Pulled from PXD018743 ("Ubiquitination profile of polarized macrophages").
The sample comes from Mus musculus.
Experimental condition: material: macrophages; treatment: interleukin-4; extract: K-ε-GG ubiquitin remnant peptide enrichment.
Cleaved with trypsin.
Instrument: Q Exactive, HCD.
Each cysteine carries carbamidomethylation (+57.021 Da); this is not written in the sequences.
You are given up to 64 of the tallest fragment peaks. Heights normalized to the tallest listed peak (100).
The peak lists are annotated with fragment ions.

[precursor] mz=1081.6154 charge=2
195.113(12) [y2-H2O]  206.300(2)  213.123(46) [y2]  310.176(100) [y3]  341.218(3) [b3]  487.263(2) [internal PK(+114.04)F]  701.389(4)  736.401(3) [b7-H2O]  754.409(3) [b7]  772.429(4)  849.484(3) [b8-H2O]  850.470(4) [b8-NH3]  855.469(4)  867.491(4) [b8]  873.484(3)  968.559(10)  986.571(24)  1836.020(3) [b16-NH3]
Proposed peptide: QVLLGDQIPK(+114.04)FTIATLPPP
Match probability: 0.90
Modifications: a diglycine remnant of ubiquitin on K10 | Molecular formula: C101H164N24O28 | Calculated mass: 2161.2147 Da | Mass error: +0.7 ppm | Matched intensity: 79% | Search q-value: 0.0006 | Protein match: Proteasome subunit beta type-6 (Psmb6, Q60692) | Neutral mass: 2161.216 Da